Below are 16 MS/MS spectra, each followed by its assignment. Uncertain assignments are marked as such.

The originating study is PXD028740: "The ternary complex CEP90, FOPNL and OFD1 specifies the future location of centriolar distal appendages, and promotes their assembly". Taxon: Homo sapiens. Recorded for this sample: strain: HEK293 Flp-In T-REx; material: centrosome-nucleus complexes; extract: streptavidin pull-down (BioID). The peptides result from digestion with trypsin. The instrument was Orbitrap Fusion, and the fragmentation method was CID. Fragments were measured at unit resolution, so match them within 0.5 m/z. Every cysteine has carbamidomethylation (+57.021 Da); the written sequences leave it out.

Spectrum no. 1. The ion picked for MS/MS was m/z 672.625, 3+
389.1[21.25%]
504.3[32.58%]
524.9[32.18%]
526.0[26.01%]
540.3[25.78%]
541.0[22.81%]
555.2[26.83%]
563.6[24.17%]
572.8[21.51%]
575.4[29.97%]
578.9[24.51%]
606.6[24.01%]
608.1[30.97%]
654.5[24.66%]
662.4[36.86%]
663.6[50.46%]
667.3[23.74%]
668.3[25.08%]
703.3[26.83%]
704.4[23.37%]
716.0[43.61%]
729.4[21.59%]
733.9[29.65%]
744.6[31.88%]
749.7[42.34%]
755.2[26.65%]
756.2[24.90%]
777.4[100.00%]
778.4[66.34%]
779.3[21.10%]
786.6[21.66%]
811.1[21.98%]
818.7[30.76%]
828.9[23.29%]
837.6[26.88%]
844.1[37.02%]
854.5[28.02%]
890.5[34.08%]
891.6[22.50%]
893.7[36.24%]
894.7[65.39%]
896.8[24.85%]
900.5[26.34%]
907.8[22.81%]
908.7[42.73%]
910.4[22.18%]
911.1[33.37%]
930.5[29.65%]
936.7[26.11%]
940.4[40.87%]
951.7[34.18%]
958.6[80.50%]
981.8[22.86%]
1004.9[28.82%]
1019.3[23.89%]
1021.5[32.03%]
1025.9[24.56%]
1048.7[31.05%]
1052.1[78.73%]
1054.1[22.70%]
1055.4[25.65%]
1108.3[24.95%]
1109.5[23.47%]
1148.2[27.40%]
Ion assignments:
504.3 y4
563.6 b10++
575.4 y5
662.4 y6
668.3 a5
777.4 y7
890.5 y8
891.6 y8 isotope
Suggested sequence: YEDCQASGNTLDSALESR [90%]
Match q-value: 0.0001 | Taxon: Homo sapiens | Observed mass: 2014.853 Da

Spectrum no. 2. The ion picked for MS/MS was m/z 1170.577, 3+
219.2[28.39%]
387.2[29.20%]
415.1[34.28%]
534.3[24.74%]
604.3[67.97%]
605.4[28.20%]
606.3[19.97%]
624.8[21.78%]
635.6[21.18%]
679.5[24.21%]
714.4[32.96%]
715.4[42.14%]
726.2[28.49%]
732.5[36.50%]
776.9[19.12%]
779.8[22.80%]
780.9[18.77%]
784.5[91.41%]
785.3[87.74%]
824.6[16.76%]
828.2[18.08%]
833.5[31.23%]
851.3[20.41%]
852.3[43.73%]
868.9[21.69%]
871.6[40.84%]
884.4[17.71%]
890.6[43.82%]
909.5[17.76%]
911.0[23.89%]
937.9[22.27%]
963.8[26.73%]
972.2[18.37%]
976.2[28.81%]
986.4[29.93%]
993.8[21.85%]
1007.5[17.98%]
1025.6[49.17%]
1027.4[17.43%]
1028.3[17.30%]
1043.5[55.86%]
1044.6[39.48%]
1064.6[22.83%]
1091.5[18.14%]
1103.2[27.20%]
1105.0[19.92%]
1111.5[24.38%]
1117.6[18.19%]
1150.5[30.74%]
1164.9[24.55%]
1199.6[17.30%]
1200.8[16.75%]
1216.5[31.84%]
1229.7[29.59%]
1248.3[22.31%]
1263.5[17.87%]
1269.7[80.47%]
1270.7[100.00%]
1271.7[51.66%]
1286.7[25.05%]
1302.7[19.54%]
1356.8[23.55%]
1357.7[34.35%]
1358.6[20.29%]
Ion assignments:
219.2 b2
387.2 a4
415.1 b4
604.3 y5
605.4 y5 isotope
635.6 y11++
714.4 b7
715.4 y6-NH3
732.5 y6
833.5 y7
851.3 b16++
1025.6 y9-H2O
1043.5 y9
1044.6 y9 isotope
1105.0 y20++
1164.9 precursor-H2O+++
1269.7 y11
1302.7 b12
1356.8 y12
Suggested sequence: AM[Oxidation]PVPTTPEFQSPVTTDQPISPEPITQPSCIK [90%]
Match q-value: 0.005 | Taxon: Homo sapiens | Observed mass: 3508.709 Da

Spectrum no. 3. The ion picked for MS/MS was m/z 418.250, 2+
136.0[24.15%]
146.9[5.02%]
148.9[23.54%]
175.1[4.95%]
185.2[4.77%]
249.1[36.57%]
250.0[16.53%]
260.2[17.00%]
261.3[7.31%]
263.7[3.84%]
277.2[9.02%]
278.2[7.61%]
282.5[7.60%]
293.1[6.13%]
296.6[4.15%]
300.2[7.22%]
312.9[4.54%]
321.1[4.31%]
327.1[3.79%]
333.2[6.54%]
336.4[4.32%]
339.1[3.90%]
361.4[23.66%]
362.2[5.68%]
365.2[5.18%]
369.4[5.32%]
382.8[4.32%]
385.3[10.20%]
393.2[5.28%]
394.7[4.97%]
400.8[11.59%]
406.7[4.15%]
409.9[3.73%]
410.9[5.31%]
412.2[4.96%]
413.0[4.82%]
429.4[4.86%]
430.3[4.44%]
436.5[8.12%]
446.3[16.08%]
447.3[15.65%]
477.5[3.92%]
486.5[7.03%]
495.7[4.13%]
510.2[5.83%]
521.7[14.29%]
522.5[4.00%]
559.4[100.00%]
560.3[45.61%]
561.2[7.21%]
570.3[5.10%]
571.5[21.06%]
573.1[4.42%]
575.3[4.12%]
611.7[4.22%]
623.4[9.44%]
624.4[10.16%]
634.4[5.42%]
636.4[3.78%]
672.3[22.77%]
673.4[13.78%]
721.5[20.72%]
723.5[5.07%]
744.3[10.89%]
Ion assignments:
249.1 a2
260.2 y2
277.2 b2
446.3 y4
559.4 y5
560.3 y5 isotope
672.3 y6
Suggested sequence: YLLGELK [95%]
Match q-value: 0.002 | Observed mass: 834.485 Da

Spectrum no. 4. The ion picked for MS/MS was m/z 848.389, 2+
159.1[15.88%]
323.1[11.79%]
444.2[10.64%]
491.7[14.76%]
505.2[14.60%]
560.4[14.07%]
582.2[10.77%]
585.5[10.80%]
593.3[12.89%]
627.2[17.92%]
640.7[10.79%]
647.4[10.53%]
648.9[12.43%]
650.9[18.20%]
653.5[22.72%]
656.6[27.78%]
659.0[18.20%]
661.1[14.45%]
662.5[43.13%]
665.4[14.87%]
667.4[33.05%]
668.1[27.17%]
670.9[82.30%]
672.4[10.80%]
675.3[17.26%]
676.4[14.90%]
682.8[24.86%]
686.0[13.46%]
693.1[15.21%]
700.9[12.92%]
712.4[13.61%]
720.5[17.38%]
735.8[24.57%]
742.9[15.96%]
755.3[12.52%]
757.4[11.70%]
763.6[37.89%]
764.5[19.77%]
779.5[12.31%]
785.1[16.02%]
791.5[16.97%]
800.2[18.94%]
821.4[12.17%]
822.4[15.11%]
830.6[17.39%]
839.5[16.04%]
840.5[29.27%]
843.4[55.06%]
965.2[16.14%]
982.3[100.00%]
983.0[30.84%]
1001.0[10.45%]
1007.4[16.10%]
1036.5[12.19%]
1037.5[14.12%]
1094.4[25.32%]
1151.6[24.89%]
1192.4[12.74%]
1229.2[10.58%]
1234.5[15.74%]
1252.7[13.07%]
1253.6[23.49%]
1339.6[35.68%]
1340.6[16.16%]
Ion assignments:
159.1 immonium W
444.2 b4
505.2 y4
763.6 y13++
800.2 b8-H2O
839.5 precursor-H2O++
1036.5 y9
1151.6 y10
1234.5 y11-H2O
1252.7 y11
1339.6 y12
1340.6 y12 isotope
Suggested sequence: GLWSTDSAEEDKETK [90%]
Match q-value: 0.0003 | Taxon: Homo sapiens | Observed mass: 1694.763 Da

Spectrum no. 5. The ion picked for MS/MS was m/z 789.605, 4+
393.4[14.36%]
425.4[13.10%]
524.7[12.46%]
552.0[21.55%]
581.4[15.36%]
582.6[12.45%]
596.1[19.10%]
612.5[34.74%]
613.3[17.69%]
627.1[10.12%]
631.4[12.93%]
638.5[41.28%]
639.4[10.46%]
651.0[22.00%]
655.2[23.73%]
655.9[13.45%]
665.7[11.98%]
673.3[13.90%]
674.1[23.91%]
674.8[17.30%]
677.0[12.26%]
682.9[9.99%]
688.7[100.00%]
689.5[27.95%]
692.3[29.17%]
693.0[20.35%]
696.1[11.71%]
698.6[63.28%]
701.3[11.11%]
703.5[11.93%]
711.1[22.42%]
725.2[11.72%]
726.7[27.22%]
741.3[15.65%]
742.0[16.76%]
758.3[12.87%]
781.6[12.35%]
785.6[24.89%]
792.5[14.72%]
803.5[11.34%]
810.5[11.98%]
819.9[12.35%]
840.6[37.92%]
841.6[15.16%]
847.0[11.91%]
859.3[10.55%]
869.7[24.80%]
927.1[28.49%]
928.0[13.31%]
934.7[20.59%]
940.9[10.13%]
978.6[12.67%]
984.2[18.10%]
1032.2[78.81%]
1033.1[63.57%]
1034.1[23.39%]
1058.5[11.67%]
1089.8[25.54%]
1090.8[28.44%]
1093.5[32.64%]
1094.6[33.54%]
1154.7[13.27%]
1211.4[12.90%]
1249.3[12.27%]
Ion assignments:
393.4 b4
425.4 b10++
581.4 b6
596.1 b13++
638.5 b7
639.4 b7 isotope
688.7 y20+++
703.5 y14++
792.5 b9
859.3 y26+++
927.1 y18++
978.6 b11
1032.2 y20++
1089.8 y21++
1093.5 b12
1211.4 y24++
Suggested sequence: HGVVTSGPGGEDPLDGQM[Oxidation]GVSTNSSSHPMSSK [60%]; or HGVVTSGPGGEDPLDGQMGVSTNSSSHPM[Oxidation]SSK [30%]
Too few site-determining ions to place the modification firmly.
Taxon: Homo sapiens | Observed mass: 3154.391 Da

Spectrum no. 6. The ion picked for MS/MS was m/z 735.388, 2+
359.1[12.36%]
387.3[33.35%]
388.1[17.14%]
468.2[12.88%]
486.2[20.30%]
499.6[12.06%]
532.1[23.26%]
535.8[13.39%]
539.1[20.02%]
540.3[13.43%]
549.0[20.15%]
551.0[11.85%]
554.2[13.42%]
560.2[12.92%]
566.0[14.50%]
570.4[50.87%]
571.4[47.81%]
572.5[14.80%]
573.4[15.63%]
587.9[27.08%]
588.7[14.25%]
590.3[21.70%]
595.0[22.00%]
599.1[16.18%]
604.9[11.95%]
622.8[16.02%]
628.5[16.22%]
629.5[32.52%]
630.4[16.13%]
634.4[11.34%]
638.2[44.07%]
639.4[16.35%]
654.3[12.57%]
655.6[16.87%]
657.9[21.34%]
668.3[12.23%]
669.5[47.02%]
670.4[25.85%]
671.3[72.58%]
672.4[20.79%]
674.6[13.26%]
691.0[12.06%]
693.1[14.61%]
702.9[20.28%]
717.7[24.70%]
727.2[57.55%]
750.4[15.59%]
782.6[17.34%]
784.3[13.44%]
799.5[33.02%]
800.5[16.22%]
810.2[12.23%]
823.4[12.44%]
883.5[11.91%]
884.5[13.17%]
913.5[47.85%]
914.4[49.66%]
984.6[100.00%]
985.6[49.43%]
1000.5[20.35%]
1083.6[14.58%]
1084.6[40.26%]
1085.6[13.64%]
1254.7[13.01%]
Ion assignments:
359.1 a4
387.3 b4
468.2 b5-H2O
486.2 b5
570.4 y5
671.3 b7 or y6
799.5 y7
800.5 y7 isotope
883.5 b9-NH3
913.5 y8
984.6 y9
985.6 y9 isotope
1083.6 y10
Suggested sequence: GSLEVANQTPGLQR [90%]
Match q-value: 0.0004 | Taxon: Homo sapiens | Observed mass: 1468.761 Da

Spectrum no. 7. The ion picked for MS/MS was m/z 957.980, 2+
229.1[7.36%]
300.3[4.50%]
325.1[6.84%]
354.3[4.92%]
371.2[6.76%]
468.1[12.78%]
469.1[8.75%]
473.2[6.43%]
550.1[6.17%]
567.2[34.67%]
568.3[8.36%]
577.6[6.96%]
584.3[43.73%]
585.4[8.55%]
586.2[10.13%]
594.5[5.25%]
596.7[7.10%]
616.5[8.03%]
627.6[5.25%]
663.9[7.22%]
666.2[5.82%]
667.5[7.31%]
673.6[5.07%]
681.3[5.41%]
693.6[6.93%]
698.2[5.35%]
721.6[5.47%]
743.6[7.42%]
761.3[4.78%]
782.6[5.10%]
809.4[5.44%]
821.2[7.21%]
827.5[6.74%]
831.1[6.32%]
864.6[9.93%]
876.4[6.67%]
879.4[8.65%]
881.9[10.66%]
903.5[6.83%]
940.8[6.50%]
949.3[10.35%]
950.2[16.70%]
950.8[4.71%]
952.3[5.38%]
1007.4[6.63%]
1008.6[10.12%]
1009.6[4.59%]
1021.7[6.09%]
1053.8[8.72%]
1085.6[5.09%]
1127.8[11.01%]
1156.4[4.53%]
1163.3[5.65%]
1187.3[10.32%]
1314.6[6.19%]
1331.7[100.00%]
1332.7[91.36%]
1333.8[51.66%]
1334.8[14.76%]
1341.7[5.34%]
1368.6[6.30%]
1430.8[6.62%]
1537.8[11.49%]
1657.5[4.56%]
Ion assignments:
300.3 b4
354.3 b5-NH3
371.2 b5
468.1 b6-NH3
567.2 b7-NH3
568.3 b7-NH3 isotope
584.3 b7
585.4 b7 isotope
681.3 b8
876.4 y7-H2O
1007.4 y8
1021.7 b11
1314.6 y11-NH3
1331.7 y11
1332.7 y11 isotope
1430.8 y12
Suggested sequence: GGGQANVPNLLNTMMELR [90%]
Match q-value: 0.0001 | Taxon: Homo sapiens | Observed mass: 1913.945 Da

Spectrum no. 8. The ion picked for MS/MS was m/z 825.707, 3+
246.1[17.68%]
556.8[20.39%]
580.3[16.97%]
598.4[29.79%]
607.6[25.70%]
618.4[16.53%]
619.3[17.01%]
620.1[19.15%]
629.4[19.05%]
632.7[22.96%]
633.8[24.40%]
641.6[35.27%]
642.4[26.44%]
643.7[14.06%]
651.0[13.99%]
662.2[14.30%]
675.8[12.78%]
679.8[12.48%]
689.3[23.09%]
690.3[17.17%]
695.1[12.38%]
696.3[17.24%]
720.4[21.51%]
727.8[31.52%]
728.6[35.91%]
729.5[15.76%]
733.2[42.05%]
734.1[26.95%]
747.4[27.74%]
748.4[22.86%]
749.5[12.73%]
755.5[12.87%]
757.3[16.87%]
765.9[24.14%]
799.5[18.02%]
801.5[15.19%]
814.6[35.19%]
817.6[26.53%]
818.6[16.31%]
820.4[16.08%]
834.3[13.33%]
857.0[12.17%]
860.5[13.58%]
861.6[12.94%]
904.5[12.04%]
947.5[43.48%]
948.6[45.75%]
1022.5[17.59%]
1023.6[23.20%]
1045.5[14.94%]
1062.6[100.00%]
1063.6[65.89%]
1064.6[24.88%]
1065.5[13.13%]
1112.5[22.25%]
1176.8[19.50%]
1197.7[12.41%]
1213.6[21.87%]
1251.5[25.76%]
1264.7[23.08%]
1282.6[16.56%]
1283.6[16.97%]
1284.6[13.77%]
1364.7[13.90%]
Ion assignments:
246.1 a2 or b4++
556.8 b9++
598.4 b10-H2O++
607.6 b10++
618.4 y5 or b5
651.0 b11++
733.2 b6
747.4 y6
799.5 b14-H2O++
834.3 b7
860.5 y7
947.5 y8
1045.5 y9-NH3
1062.6 y9
1063.6 y9 isotope
1112.5 b9
1213.6 b10
1282.6 b11-H2O
Suggested sequence: CLSEKDTYDTSIDSLEENLDK [99%]
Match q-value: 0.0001 | Taxon: Homo sapiens | Observed mass: 2474.099 Da

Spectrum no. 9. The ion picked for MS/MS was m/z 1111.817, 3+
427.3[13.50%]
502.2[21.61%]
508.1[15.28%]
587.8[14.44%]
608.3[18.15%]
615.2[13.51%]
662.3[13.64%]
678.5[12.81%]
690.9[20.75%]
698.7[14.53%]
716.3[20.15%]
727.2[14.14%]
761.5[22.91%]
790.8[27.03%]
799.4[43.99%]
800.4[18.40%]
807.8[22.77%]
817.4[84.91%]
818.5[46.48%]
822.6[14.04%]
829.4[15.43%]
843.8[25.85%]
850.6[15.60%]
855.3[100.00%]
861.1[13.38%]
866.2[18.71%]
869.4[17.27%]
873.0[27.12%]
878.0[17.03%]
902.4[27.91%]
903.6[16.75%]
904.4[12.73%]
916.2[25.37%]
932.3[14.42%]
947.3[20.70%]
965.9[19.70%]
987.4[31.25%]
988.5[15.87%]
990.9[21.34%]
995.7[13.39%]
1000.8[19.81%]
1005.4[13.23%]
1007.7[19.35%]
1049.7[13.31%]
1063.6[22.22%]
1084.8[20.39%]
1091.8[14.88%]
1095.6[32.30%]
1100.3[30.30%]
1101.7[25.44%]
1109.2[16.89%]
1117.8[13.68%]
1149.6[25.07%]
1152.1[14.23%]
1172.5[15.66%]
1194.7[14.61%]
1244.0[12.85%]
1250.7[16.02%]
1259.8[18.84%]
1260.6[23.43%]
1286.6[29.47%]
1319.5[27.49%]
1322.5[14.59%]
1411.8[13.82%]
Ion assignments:
502.2 y4
716.3 b7
799.4 b8-H2O or y6-H2O
817.4 y6
818.5 y6 isotope
987.4 y8
988.5 y8 isotope
1101.7 y9
1172.5 y10
1286.6 y11
1319.5 b12
Suggested sequence: LADDADDTPM[Oxidation]EESALQNTNNANGIWEEEPK [90%]
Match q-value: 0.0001 | Taxon: Homo sapiens | Observed mass: 3332.429 Da

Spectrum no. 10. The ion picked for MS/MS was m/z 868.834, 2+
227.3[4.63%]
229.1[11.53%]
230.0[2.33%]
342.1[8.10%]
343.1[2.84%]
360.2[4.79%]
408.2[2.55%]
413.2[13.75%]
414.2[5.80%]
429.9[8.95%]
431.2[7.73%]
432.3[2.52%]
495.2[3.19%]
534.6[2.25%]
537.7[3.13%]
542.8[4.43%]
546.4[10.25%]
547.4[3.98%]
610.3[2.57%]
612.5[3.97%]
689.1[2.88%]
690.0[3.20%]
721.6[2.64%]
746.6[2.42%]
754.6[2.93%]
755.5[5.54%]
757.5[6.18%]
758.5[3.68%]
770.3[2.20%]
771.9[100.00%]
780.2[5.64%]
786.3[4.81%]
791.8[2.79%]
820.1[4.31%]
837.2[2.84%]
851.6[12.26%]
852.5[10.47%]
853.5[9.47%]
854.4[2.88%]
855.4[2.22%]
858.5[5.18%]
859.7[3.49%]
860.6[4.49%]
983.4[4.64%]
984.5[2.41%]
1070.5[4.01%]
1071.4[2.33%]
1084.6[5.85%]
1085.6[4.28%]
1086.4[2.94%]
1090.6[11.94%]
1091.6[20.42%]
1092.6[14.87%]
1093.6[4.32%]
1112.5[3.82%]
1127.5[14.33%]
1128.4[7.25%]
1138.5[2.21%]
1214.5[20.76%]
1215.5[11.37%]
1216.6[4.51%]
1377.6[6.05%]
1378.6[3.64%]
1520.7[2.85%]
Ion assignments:
229.1 b2
342.1 b3-H2O
360.2 b3
408.2 y3
495.2 a4
610.3 b5
983.4 y8
1070.5 y9
1071.4 y9 isotope
1127.5 y10
1128.4 y10 isotope
1214.5 y11 or b11
1377.6 y12
1378.6 y12 isotope
Suggested sequence: VEMYSGSDDDDDFNK [99%]
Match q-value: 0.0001 | Taxon: Homo sapiens | Observed mass: 1735.653 Da

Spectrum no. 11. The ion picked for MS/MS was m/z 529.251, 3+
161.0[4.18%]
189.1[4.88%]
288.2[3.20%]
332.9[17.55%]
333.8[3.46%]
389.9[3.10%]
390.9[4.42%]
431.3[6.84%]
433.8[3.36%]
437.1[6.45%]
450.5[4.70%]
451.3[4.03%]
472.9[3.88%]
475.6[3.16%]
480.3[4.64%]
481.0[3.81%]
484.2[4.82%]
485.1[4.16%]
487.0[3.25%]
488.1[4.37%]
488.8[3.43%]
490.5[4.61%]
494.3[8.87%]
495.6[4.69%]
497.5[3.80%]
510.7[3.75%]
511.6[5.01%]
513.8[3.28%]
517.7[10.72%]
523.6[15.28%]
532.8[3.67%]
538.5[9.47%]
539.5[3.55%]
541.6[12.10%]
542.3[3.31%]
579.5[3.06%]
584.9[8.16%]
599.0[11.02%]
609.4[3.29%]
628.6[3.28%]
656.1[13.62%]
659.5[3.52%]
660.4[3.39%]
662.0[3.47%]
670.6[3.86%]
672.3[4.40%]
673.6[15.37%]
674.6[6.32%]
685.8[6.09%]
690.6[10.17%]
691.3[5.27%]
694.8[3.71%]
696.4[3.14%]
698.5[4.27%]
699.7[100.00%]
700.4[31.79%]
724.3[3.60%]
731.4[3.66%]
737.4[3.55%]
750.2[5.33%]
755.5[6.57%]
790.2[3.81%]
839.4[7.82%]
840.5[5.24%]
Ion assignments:
189.1 b2
288.2 y2
523.6 precursor-H2O+++
538.5 y4
539.5 y4 isotope
541.6 y9++
609.4 y5
656.1 y11++
690.6 y12-H2O++
699.7 y12++
724.3 y6
839.4 y7
840.5 y7 isotope
Suggested sequence: STSDLDKDDASYLR [99%]
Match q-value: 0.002 | Taxon: Homo sapiens | Observed mass: 1584.731 Da

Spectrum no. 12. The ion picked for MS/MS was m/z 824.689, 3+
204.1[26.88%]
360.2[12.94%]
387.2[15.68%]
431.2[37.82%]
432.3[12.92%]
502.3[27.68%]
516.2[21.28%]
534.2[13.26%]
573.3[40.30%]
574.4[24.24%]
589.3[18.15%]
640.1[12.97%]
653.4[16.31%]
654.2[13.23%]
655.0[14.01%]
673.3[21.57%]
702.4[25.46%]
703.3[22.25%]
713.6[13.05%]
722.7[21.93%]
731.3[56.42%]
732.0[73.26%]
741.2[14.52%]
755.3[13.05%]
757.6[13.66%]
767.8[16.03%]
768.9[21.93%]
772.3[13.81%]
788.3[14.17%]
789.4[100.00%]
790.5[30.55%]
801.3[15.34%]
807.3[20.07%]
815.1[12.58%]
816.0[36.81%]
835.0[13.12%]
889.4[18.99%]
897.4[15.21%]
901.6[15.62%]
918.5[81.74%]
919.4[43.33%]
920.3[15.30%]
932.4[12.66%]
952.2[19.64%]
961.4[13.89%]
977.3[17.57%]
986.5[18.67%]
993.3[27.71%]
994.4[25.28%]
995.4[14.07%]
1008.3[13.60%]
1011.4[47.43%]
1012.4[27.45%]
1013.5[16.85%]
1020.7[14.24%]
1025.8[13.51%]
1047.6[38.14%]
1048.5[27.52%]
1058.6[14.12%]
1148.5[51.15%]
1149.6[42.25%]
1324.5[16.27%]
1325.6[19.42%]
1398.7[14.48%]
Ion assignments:
204.1 y2
387.2 b4-H2O
431.2 y5
432.3 y5 isotope
502.3 y6
534.2 b5-H2O
573.3 y7
653.4 b6
702.4 y8
713.6 b13++
731.3 y15++
768.9 b14-H2O++
788.3 y16++
789.4 y9
790.5 y9 isotope
897.4 b8
918.5 y10
919.4 y10 isotope
961.4 y19++
993.3 b9-H2O
1011.4 b9
1012.4 b9 isotope
1047.6 y11
1048.5 y11 isotope
1148.5 y12
1149.6 y12 isotope
1324.5 b12
Suggested sequence: ESSTFTDENPSETEESEAAGGIGK [99%]
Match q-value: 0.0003 | Taxon: Homo sapiens | Observed mass: 2471.045 Da

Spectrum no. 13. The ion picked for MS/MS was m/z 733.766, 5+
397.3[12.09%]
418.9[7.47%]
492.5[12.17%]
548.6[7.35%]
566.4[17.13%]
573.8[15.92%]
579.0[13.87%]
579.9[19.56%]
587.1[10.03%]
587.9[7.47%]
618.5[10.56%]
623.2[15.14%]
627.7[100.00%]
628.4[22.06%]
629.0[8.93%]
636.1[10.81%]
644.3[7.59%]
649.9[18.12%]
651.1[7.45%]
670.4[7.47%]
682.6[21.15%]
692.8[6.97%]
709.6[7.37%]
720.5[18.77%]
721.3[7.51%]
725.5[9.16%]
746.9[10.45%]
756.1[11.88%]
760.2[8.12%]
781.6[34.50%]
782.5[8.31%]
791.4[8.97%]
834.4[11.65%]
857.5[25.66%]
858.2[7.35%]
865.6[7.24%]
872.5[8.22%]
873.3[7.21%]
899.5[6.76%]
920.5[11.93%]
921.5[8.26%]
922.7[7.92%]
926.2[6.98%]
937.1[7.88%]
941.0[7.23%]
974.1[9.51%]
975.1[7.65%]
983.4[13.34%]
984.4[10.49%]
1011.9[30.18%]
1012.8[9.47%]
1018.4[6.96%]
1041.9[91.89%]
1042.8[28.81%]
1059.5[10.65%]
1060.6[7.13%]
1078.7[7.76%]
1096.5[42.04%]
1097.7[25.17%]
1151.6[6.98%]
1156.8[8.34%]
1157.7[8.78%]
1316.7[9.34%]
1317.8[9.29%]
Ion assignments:
492.5 b10++
579.0 y11++
627.7 y12++
649.9 y20+++
682.6 b14++
692.8 y21+++
720.5 y14++
746.9 b15++
756.1 y15++
857.5 y26+++
865.6 y8
899.5 b18-H2O++
937.1 b19++
974.1 y20++
983.4 b10
984.4 b10 isotope
1059.5 y10
1060.6 y10 isotope
1096.5 b11
1097.7 b11 isotope
1151.6 y23++
1156.8 y11
Suggested sequence: SPSHSGEPFGLPGLEPEPGGPQAGEPPPPLAGDKPHK [90%]
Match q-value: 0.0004 | Taxon: Homo sapiens | Observed mass: 3663.794 Da

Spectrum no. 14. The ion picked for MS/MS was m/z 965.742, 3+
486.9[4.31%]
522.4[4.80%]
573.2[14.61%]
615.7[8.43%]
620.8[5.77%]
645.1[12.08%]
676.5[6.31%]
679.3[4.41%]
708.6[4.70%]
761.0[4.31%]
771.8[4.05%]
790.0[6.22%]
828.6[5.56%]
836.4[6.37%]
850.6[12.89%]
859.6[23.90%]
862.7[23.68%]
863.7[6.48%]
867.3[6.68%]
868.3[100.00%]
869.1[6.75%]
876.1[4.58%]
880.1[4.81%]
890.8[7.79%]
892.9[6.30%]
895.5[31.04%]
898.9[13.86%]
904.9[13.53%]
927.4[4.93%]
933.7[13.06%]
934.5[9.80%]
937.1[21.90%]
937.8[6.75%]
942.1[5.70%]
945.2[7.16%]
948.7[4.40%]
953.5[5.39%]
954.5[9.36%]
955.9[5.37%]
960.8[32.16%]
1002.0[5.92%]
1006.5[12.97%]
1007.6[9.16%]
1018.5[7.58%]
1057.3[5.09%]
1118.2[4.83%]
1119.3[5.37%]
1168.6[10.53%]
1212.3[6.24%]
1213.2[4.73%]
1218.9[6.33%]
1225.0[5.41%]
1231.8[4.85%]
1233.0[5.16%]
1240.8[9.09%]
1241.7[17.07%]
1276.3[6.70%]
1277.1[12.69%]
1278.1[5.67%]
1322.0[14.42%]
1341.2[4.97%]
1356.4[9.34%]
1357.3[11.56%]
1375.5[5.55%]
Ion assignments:
862.7 y17++
1006.5 y10
1007.6 y10 isotope
1118.2 y22++
1168.6 y23++
1212.3 y24++
1240.8 y25++
1276.3 y26++
1356.4 y27++
Suggested sequence: SPCAGSTSLSHSPGCSSTQGNGENSTEAK [90%]
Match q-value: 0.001 | Taxon: Homo sapiens | Observed mass: 2894.204 Da

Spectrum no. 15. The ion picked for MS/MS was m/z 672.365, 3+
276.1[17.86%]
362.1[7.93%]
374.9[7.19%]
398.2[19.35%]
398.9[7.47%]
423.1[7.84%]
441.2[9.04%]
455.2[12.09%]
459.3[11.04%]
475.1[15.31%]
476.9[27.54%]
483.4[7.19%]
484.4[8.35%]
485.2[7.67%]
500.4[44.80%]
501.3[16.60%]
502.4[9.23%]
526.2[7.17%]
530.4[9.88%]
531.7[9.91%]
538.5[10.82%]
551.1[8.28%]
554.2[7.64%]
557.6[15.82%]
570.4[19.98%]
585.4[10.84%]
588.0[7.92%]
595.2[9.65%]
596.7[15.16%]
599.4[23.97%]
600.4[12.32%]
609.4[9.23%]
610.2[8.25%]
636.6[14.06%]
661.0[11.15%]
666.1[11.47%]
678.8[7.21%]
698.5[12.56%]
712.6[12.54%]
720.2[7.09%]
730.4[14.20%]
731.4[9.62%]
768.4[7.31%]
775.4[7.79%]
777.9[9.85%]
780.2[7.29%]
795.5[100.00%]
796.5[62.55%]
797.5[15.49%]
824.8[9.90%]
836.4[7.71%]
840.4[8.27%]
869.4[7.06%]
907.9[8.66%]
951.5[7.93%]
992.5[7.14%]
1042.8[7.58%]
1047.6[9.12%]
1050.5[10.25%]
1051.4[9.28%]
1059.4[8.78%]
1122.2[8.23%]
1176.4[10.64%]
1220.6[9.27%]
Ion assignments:
423.1 b4
475.1 b9++
483.4 y4-NH3
500.4 y4
501.3 y4 isotope
599.4 y5
600.4 y5 isotope
698.5 y6
730.4 b7-H2O
795.5 y7
796.5 y7 isotope
840.4 y16++
1220.6 b12
Suggested sequence: YTASVLIAESGQPVVPLDR [90%]
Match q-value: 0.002 | Taxon: Homo sapiens | Observed mass: 2014.073 Da

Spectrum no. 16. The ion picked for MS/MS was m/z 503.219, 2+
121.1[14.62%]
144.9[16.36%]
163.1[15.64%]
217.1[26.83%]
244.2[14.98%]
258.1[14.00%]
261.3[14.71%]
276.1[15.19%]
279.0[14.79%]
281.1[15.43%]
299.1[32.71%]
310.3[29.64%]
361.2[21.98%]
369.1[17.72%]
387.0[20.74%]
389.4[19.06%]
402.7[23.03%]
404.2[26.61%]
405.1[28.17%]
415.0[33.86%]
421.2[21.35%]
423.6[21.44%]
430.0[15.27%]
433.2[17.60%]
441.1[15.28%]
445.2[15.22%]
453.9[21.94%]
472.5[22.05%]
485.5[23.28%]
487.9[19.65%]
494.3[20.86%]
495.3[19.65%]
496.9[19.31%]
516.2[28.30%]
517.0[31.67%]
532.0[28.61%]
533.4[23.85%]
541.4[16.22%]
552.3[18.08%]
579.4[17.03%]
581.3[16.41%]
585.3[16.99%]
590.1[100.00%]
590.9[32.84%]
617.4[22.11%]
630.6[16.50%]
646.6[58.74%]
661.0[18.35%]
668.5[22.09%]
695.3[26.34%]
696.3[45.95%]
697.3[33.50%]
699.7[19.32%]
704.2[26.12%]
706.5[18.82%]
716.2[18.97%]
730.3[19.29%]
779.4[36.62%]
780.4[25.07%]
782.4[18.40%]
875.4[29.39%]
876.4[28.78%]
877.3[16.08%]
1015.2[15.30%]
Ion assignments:
163.1 y2
258.1 b2-H2O
276.1 b2
310.3 y3
404.2 b3
494.3 precursor-H2O++
533.4 b4
696.3 b5
730.3 y6
Suggested sequence: FQQEYFGS [90%]
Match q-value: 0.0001 | Taxon: Homo sapiens | Observed mass: 1004.423 Da